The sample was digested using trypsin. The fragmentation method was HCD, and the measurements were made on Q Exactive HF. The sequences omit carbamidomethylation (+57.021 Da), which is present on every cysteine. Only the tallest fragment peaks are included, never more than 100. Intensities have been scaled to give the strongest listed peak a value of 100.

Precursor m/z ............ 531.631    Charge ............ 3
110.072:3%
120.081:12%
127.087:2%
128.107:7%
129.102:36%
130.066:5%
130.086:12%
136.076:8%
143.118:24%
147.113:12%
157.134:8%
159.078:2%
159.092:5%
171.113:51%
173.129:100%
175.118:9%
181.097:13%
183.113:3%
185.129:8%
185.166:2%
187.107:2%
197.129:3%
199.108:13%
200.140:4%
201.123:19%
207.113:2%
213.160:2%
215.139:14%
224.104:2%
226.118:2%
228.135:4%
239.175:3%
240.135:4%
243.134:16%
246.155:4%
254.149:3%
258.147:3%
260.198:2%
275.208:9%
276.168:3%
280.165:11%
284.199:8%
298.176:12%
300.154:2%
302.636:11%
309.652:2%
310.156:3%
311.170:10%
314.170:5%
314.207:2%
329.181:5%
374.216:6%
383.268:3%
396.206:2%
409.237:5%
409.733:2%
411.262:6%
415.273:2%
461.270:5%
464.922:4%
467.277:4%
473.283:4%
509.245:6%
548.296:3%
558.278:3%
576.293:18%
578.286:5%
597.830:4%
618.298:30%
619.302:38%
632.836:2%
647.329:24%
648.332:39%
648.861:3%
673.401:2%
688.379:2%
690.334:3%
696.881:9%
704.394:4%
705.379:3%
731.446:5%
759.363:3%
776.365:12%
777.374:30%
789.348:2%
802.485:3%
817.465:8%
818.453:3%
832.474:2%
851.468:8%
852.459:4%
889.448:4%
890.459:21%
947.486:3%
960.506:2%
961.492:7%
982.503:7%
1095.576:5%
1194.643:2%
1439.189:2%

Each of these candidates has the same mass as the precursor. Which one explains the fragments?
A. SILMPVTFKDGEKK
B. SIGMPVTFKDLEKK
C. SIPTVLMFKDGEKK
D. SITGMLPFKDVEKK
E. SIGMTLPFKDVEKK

C, SIPTVLMFKDGEKK. Matched ions (b and y): 9 for A, 5 for B, 14 for C, 4 for D and 5 for E.

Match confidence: firm
Ions assigned: 147.113 y1 +K, 275.208 y2 +K, 461.270 y4 +GE, 576.293 y5 +D, 704.394 y6 +K, 851.468 y7 +F, 982.503 y8 +M, 1095.576 y9 +L, 548.296 y9++, 1194.643 y10 +V, 597.830 y10++, 696.881 y12++ +PT, 464.922 y12+++, 201.123 b2 +SI, 298.176 b3 +P, 129.102 y1-H2O, 130.086 y1-NH3, 183.113 b2-H2O, 280.165 b3-H2O, 173.129 a2, 314.207 int TVL, 411.262 int IPTV, 120.081 immonium F